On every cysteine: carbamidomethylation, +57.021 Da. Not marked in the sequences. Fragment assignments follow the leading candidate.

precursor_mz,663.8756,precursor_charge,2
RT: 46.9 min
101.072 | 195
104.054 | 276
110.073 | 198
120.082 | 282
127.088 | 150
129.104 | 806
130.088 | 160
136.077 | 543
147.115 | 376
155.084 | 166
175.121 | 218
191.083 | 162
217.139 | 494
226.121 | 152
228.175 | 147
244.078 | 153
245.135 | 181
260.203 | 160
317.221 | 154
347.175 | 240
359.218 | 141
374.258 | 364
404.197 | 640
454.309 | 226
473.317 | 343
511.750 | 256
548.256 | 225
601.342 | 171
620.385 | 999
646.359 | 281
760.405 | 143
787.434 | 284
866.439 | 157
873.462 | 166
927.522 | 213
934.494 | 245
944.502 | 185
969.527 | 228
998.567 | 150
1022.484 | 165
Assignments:
  129.104 y1-H2O
  147.115 y1
  454.309 y4
  927.522 y9
  101.072 a2
  130.088 y1-NH3
  998.567 y10
Leading candidate: AGSLASLSDAPPLK
Probability correct: 0.65

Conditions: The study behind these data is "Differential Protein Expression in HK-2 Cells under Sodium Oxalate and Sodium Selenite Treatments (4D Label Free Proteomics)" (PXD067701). organism=Homo sapiens. Sample conditions: strain: HK-2; material: cells. The peptides result from digestion with trypsin. The fragmentation method was HCD, and the measurements were made on Q Exactive.